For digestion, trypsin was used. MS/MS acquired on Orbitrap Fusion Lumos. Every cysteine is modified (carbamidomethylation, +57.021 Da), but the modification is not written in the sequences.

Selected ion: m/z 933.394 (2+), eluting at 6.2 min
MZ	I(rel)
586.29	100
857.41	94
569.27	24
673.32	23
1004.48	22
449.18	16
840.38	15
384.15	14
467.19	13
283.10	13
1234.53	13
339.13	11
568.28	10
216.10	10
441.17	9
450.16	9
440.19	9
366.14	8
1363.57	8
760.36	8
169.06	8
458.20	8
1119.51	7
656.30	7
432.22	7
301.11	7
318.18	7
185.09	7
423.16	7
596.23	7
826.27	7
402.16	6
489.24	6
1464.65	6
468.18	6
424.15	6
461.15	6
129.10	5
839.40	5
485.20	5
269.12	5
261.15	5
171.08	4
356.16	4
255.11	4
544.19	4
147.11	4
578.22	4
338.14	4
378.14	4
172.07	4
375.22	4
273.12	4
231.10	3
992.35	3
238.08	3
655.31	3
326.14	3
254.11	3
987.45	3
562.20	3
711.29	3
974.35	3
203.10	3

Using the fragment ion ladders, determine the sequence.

The uncharged mass of the precursor at m/z 933.394 (2+) is 1864.773 Da.

Take water plus a proton (19.018) as the start and read the y series from the C-terminus:
y1 147.11: +128.09 = K
y2 261.15: +114.04 = N
y3 318.18: +57.03 = G
y4 432.22: +114.04 = N
y5 489.24: +57.02 = G
y6 586.29: +97.05 = P
y7 673.32: +87.03 = S
y8 760.36: +87.04 = S
y9 857.41: +97.05 = P
y10 1004.48: +147.07 = F
y11 1119.51: +115.03 = D
y12 1234.53: +115.02 = D
y13 1363.57: +129.04 = E
Delta (MH+ - last y): 502.21 = a stretch that the mass alone does not identify

The b series is read from the N-terminus and starts from a proton (1.007):
b 301.11: +300.10 = a gap that could be H + Y, or N + W
b 402.16: +101.05 = T

Across the two ladders, b 402.16 to the complement of y 1363.57: 101.06 = T

Partial sequence: [300.10 Da]TTEDDFPSSPGNGNK.

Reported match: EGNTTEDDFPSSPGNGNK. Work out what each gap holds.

300.10 = EGN (calculated 300.107)
Whole peptide: calculated 1864.771 Da, measured 1864.773.

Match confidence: 99%
Peak assignments:
y(1) 147.11
y(2) 261.15
y(3) 318.18
y(4) 432.22
y(5) 489.24
y(6) 586.29
y(7) 673.32
y(8) 760.36
y(9) 857.41
y(10) 1004.48
y(11) 1119.51
y(12) 1234.53
y(13) 1363.57
y(14) 1464.65
b(3) 301.11
b(4) 402.16
y(1)-H2O 129.10
y(6)-NH3 569.27
y(7)-H2O 655.31
y(7)-NH3 656.30
y(9)-H2O 839.40
y(9)-NH3 840.38
y(10)-NH3 987.45
b(2)-H2O 169.06
b(3)-H2O 283.10
b(4)-H2O 384.15
b(5)-H2O 485.20
b(9)-NH3 992.35
a(3) 273.12
int(GN) 172.07
int(PS) 185.09
int(TT) 203.10
int(NT) 216.10
int(TE) 231.10
int(PGN) 269.12
int(PGNG) 326.14
int(SPGN) 356.16
int(PGNGN) 440.19
int(TEDD) 461.15